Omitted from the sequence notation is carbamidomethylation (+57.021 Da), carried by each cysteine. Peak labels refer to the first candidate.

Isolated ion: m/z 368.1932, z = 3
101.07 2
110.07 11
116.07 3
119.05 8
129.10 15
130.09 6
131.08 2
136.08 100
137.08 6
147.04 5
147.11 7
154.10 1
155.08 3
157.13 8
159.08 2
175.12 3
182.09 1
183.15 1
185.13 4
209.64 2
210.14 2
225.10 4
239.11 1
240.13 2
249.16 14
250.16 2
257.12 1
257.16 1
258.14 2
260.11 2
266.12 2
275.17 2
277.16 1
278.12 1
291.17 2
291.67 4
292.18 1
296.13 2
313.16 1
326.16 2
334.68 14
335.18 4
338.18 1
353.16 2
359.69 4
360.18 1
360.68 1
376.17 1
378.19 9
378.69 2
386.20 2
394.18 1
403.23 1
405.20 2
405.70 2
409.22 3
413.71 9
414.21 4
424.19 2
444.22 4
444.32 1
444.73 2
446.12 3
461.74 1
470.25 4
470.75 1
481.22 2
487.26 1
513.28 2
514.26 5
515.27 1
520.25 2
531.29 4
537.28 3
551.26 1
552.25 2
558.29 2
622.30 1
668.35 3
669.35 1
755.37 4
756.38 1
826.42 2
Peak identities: 147.11 = y1 +K, 531.29 = y4 +KQK, 668.35 = y5 +H, 334.68 = y5^2, 755.37 = y6 +S, 378.19 = y6^2, 413.71 = y7^2 +A, 129.10 = y1-H2O, 386.20 = y3-NH3, 249.16 = a2, 110.07 = imm(H), 669.35 = y5 13C, 756.38 = y6 13C
ID: EM[Oxidation]ASHKQKK (firm)
Modified residues: oxidation on M2; Precursor mass error: -2.1 ppm; Matched intensity: 26%

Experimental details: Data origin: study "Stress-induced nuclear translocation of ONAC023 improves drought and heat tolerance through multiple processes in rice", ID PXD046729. The sample originates from Oryza sativa. Sample conditions: strain: Zhonghua 11 (japonica); material: seedlings; extract: anti-FLAG immunoprecipitation, in-gel trypsin digest. For these measurements the instrument was LTQ Orbitrap Velos. Expect fragment mass errors of up to 0.5 m/z.